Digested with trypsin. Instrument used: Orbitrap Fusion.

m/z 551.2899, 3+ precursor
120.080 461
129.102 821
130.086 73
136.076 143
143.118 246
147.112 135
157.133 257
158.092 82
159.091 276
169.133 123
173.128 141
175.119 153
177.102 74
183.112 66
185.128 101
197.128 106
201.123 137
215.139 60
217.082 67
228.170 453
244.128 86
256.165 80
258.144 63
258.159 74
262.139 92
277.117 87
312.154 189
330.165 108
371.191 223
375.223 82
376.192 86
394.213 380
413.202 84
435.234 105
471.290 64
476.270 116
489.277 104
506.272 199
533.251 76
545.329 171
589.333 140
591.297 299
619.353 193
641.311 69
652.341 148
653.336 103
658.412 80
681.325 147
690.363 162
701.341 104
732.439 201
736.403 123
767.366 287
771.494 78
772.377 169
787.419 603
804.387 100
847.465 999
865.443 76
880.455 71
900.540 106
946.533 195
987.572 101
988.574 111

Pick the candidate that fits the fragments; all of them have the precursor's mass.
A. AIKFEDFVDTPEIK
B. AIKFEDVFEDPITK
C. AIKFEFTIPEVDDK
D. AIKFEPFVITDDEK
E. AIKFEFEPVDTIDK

Answer: E
Number of matched b and y ions: 3 for A, 3 for B, 5 for C, 3 for D and 12 for E.

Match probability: 99%
Fragment matches:
147.112 y(1)
262.139 y(2)
375.223 y(3)
476.270 y(4)
591.297 y(5)
690.363 y(6)
787.419 y(7)
394.213 y(7)++
185.128 b(2)
589.333 b(5)
736.403 b(6)
865.443 b(7)
129.102 y(1)-H2O
130.086 y(1)-NH3
244.128 y(2)-H2O
157.133 a(2)
312.154 int PVD
330.165 int DTI
413.202 int PVDT
641.311 int PVDTID
120.080 F immonium